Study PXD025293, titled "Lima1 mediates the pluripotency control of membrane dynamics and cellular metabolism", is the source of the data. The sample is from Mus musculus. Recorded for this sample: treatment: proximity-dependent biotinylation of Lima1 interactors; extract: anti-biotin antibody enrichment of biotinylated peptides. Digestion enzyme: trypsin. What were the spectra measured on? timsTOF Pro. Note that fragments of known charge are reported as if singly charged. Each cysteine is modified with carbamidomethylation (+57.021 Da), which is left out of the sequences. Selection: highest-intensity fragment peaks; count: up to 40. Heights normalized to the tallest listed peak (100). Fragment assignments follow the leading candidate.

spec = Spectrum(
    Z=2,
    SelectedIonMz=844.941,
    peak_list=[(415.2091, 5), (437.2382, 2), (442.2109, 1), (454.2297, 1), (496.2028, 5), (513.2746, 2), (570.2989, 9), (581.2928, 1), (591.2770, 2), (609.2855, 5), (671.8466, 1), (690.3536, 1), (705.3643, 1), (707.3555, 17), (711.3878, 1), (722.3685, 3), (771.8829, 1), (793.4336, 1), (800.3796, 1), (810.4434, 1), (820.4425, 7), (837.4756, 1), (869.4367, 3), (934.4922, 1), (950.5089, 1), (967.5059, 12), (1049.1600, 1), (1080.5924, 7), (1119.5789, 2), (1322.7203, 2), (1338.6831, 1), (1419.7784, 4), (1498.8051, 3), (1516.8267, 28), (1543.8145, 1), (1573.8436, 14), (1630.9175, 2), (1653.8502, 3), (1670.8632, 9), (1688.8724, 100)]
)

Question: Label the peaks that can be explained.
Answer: [(513.2746, "y5"), (570.2989, "y6"), (707.3555, "y7"), (820.4425, "y8"), (967.5059, "y9"), (1080.5924, "y10"), (1322.7203, "y12"), (1419.7784, "y13"), (1516.8267, "y14"), (1573.8436, "y15"), (496.2028, "b5"), (609.2855, "b6"), (722.3685, "b7"), (869.4367, "b8"), (1119.5789, "b10"), (771.8829, "b15++"), (1498.8051, "y14-H2O"), (591.2770, "b6-H2O"), (581.2928, "a6"), (1688.8724, "p"), (437.2382, "internal PPEL")]

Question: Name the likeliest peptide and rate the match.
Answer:
#1 DGPPELLFIHGGHTAK 99%

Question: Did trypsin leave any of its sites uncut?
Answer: Missed sites: 0.

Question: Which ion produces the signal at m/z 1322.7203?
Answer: You are looking at y12 at m/z 1322.7203, which corresponds to the last 12 residues (ELLFIHGGHTAK), charge 1+.

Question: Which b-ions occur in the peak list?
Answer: b5, b6, b7, b8, b10 and b15.